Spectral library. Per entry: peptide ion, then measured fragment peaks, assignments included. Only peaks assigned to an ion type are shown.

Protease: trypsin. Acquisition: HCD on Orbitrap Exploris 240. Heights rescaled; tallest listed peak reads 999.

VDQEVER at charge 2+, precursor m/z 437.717
[
  101.071  330 "Imm-Q"
  102.055  146 "Imm-E"
  175.119  790 "y1"
  187.108  400 "a2"
  215.103  221 "b2"
  244.093  107 "internal DQ"
  304.162  173 "y2"
  321.664  250 "y5-H2O²⁺"
  403.230  323 "y3"
  514.263  90 "y4-H2O"
  532.274  443 "y4"
  642.320  132 "y5-H2O"
  643.308  327 "y5-NH3"
  660.331  790 "y5"
  775.358  999 "y6"
]
Reliability: 0.99

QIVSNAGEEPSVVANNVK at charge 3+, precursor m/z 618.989
[
  157.097  229 "internal PS-CO"
  167.082  223 "internal PS-H2O"
  185.093  339 "internal PS"
  187.071  206 "internal GE"
  214.155  263 "a2"
  229.155  152 "y2-NH3"
  242.149  170 "b2"
  259.094  130 "internal EE"
  266.151  143 "internal PSV-H2O"
  284.161  148 "internal PSV"
  360.226  120 "y3"
  464.268  413 "y9²⁺"
  474.271  232 "y4"
  524.284  176 "b5-H2O"
  542.298  156 "b5"
  545.305  763 "y5"
  596.305  284 "b6-NH3"
  613.327  150 "b6"
  644.374  999 "y6"
  653.331  116 "b7-NH3"
  743.443  386 "y7"
  781.390  167 "b8-H2O"
  782.377  147 "b8-NH3"
  830.475  543 "y8"
  927.525  726 "y9"
]
Reliability: 0.99

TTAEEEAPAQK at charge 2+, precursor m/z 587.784
[
  129.102  248 "y1-H2O"
  130.086  512 "y1-NH3"
  145.097  115 "internal TA-CO"
  147.113  185 "y1"
  155.082  68 "internal TA-H2O"
  169.098  64 "internal AP"
  173.092  261 "internal TA"
  175.107  573 "a2"
  185.092  518 "b2-H2O"
  201.088  179 "internal AE"
  203.103  407 "b2"
  256.129  286 "b3-H2O"
  258.145  141 "y2-NH3"
  259.093  97 "internal EE"
  274.139  91 "b3"
  275.173  103 "y2"
  297.156  189 "internal PAQ"
  346.208  58 "y3"
  443.262  999 "y4"
  514.297  329 "y5"
  625.329  62 "y6-H2O"
  643.347  205 "y6"
  754.378  85 "y7-H2O"
  772.384  410 "y7"
  883.419  119 "y8-H2O"
  901.428  322 "y8"
  972.460  523 "y9"
]
Reliability: 0.99